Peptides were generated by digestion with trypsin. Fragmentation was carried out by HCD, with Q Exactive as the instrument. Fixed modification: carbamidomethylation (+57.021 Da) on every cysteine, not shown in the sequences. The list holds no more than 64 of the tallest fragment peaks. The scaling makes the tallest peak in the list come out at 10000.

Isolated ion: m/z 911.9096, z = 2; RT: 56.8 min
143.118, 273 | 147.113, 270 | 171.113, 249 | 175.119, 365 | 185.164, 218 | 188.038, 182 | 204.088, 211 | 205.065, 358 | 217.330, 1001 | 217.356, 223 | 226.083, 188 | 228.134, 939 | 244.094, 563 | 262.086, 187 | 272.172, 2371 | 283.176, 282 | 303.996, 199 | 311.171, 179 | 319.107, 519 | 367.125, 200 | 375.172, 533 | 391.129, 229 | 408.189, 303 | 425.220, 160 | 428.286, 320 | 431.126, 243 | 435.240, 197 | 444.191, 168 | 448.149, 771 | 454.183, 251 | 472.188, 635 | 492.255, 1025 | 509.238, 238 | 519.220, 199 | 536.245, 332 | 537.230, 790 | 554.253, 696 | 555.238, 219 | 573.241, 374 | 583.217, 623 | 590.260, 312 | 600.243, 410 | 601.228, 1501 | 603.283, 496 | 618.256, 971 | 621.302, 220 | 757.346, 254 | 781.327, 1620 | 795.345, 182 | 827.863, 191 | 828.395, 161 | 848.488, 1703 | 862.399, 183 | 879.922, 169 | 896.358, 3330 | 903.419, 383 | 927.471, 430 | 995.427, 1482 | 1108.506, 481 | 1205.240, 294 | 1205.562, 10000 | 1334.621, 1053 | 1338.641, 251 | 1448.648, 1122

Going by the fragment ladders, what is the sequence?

A neutral mass of 1821.805 Da follows from the precursor at m/z 911.9096 with charge 2+.

Here is the y series, read from the C-terminus and starting from water plus a proton (19.018):
y1 175.119: +156.101 = R
y2 272.172: +97.053 = P
y3 435.240: +163.068 = Y
y4 492.255: +57.015 = G
y5 621.302: +129.047 = E
y6 781.327: +160.025 = C(+57.02)
y7 896.358: +115.031 = D
y8 995.427: +99.069 = V
y9 1108.506: +113.079 = L/I
y10 1205.562: +97.056 = P
y11 1334.621: +129.059 = E
y12 1448.648: +114.027 = N
Last y ion to whole peptide (MH+): 374.16 = an unread stretch

b series, N-terminal end first, starting from the mass of a proton (1.007):
b2 171.113: +170.106 = a gap that could be A + V, or G + L/I
b3 228.134: +57.021 = G
b4 375.172: +147.038 = M(+15.99)
b6 618.256: +243.084 = a gap that could be D + Q, or E + N, or G + W
b8 828.395: +210.139 = a gap that could be L/I + P
b9 927.471: +99.076 = V

Reading, N- to C-terminus: (170.106 Da)GM[+15.9949]NEPLVDCEGYPR (unresolved stretches are given as masses). L is written for L/I.

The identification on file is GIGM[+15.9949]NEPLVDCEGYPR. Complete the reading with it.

- GI: calculated 170.106, observed 170.106
Peptide mass: 1821.803 Da (calculated).

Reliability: 0.99
Fragment ions:
1205.56  y10
896.36  y7
272.17  y2
781.33  y6
601.23  b6-NH3
995.43  y8
1448.65  y12
1334.62  y11
492.26  y4
618.26  b6
228.13  b3
448.15  internal GM[+15.9949]NE
554.25  b6-CH4SO
472.19  b5-NH3
244.09  internal NE
375.17  b4
319.11  internal GM[+15.9949]N
603.28  y10(2+)
1108.51  y9
927.47  b9
600.24  b6-H2O
175.12  y1
205.07  internal GM[+15.9949]
590.26  a6
143.12  a2
171.11  b2
391.13  internal M[+15.9949]NE
621.30  y5
435.24  y3
226.08  internal NE-H2O
262.09  internal M[+15.9949]N
311.17  b4-CH4SO
828.40  b8